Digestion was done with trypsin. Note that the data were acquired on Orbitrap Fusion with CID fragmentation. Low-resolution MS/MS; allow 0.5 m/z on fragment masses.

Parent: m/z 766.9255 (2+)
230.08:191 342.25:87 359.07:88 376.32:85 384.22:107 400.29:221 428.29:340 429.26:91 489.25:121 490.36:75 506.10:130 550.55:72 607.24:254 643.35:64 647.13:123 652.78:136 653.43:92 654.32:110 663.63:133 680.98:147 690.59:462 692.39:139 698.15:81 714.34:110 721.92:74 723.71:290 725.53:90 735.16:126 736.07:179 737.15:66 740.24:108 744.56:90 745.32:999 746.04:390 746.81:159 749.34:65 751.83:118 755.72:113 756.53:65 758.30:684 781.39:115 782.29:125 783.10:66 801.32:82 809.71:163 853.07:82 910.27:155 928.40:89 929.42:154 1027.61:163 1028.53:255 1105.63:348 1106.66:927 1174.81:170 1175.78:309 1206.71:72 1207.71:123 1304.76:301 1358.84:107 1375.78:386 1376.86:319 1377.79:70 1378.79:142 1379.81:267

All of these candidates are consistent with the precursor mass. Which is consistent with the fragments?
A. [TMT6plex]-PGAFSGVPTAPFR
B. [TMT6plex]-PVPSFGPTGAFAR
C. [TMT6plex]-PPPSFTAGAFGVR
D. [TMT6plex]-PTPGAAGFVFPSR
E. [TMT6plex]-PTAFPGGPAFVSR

Best fit: D
Matched fragment ions of the b and y series: 5 for A, 3 for B, 3 for C, 13 for D and 4 for E.

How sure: 99%
Explained peaks:
y11 1105.63
y12 1206.71
b2 428.29
b5 653.43
b7 781.39
b9 1027.61
b10 1174.81
b12 1358.84
y3-17 342.25
y4-17 489.25
a2 400.29
prec-18^2 758.30
b2 13C 429.26